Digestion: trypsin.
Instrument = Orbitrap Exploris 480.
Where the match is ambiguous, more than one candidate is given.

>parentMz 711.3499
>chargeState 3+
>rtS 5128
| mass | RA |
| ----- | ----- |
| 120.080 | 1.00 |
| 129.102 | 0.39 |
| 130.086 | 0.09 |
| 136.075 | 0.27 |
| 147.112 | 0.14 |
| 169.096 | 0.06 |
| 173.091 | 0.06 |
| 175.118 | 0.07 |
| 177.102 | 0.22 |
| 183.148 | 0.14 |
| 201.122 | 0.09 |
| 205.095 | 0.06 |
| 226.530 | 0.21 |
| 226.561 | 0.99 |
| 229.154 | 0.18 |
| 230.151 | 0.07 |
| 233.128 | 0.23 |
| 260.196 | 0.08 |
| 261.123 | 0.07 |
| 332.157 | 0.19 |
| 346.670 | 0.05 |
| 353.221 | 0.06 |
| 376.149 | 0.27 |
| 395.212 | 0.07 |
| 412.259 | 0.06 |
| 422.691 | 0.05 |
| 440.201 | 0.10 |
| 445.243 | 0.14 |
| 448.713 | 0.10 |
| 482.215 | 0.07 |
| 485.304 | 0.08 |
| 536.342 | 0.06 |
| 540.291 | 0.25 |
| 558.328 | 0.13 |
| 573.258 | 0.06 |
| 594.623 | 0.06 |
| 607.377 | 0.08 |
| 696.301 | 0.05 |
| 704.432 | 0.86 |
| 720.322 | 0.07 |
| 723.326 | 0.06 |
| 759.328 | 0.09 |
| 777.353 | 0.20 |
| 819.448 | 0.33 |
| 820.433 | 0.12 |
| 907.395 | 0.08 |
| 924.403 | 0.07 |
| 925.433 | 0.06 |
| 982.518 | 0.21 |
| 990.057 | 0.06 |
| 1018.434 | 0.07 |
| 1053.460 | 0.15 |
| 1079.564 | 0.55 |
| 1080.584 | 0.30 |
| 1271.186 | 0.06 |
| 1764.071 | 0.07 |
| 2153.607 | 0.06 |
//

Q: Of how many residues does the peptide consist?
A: Length: 19 residues.

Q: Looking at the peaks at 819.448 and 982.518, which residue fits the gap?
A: The spacing of 163.070 matches tyrosine (Y), whose residue mass is 163.063.

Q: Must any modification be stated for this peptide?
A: None to report.

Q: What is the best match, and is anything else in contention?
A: TKDGNGFGFEPYDPAYLLK
Confidence in the match: secure, 99%
Also possible: none found

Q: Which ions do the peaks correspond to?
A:
120.080: immonium F
129.102: y1-H2O
130.086: y1-NH3
136.075: immonium Y
147.112: y1
169.096: int PA
173.091: b3++
177.102: int GF-CO
205.095: int GF
230.151: b2
233.128: int PY-CO
260.196: y2
261.123: int PY
332.157: int PAY
376.149: int PYD
445.243: int PAYL
536.342: y4
540.291: y9++
558.328: int PAYLL
573.258: b6
607.377: y5
704.432: y6
720.322: b7
759.328: b8-H2O
777.353: b8
819.448: y7
907.395: b9-NH3
924.403: b9
982.518: y8
1053.460: b10
1079.564: y9

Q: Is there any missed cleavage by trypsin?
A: After K2; 1 in total.